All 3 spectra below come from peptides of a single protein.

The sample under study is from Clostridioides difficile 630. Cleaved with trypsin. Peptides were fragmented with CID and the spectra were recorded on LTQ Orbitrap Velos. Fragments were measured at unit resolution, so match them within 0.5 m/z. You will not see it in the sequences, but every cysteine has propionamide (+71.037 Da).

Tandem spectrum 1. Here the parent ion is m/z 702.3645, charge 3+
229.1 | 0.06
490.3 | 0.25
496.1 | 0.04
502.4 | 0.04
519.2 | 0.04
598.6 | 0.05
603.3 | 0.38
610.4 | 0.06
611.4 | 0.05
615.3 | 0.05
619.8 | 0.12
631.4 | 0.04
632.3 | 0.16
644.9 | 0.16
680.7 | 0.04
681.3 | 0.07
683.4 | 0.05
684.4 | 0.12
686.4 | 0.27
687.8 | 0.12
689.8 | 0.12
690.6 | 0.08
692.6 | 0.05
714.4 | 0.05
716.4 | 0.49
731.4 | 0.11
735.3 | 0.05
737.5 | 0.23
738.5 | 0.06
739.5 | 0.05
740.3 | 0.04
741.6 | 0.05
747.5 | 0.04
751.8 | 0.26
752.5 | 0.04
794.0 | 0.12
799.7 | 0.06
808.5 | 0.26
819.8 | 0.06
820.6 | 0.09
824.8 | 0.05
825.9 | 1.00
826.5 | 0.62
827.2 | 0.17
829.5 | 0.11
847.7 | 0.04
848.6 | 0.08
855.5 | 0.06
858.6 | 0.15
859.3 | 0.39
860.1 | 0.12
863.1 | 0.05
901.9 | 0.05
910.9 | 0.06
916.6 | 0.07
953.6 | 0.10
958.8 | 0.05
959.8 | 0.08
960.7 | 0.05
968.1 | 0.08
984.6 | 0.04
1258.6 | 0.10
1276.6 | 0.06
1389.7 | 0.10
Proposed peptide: GLNYAIVDEVDSILIDEAR, secure, 99%
Fragment assignments: 229.1 (y2-NH3); 490.3 (y4); 519.2 (b5); 603.3 (y5); 615.3 (b6-NH3); 632.3 (b6); 686.4 (b13-H2O^2); 687.8 (y12^2); 714.4 (b7-NH3); 716.4 (y6); 731.4 (b7); 737.5 (y13^2); 751.8 (b14^2); 794.0 (y14^2); 808.5 (b15^2); 820.6 (y15-H2O^2); 910.9 (y16^2); 916.6 (y8); 968.1 (y17^2); 1258.6 (b12-H2O); 1276.6 (b12); 1389.7 (b13)

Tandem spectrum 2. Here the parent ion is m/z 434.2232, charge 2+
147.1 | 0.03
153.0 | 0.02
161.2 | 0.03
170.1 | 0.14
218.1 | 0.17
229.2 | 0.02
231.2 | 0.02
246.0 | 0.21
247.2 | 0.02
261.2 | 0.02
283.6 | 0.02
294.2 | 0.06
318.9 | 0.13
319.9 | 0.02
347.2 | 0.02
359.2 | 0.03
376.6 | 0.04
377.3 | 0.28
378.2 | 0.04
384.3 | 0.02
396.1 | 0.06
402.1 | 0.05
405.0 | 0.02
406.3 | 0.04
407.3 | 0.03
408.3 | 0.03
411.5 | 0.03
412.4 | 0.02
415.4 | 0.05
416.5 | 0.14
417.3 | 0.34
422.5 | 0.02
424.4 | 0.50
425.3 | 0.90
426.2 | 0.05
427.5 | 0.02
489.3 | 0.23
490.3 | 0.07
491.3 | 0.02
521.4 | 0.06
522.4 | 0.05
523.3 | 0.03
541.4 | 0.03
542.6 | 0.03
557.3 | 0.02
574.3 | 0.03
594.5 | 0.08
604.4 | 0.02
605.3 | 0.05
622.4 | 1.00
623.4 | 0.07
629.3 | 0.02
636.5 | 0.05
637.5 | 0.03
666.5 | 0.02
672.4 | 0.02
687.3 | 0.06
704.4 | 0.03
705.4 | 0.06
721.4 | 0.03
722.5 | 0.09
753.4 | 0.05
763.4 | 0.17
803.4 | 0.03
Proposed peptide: NMTNIFK, secure, 99%
Fragment assignments: 147.1 (y1); 218.1 (a2); 229.2 (b2-NH3); 246.0 (b2); 294.2 (y2); 347.2 (b3); 377.3 (y6^2); 407.3 (y3); 425.3 (p-H2O^2); 521.4 (y4); 557.3 (b5-NH3); 574.3 (b5); 604.4 (y5-H2O); 622.4 (y5); 623.4 (y5 isotope); 721.4 (b6); 753.4 (y6)

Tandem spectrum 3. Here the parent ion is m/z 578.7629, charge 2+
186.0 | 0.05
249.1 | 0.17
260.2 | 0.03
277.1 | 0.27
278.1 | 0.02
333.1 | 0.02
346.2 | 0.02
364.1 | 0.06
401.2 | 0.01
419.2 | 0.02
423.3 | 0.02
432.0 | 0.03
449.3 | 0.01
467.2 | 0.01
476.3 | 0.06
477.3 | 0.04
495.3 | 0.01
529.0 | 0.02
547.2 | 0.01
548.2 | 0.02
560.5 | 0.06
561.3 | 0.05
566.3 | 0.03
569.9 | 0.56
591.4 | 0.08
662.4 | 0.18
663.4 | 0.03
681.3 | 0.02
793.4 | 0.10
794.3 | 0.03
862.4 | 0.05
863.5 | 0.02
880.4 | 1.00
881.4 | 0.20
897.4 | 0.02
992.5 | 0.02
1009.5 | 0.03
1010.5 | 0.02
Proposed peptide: FESMADSELK, secure, 99%
Fragment assignments: 249.1 (a2); 260.2 (y2); 277.1 (b2); 346.2 (b3-H2O); 364.1 (b3); 476.3 (y4); 495.3 (b4); 548.2 (b5-H2O); 566.3 (b5); 569.9 (p-H2O^2); 591.4 (y5); 662.4 (y6); 681.3 (b6); 793.4 (y7); 794.3 (y7 isotope); 862.4 (y8-H2O); 880.4 (y8); 881.4 (y8 isotope); 897.4 (b8); 1009.5 (y9); 1010.5 (b9)

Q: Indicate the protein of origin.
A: Protein translocase subunit SecA 1 (secA1, Q18CN0).

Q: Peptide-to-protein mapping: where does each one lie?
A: FESMADSELK (33-42), NMTNIFK (43-49), GLNYAIVDEVDSILIDEAR (200-218).

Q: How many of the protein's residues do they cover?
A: 4% (36 of 891 residues).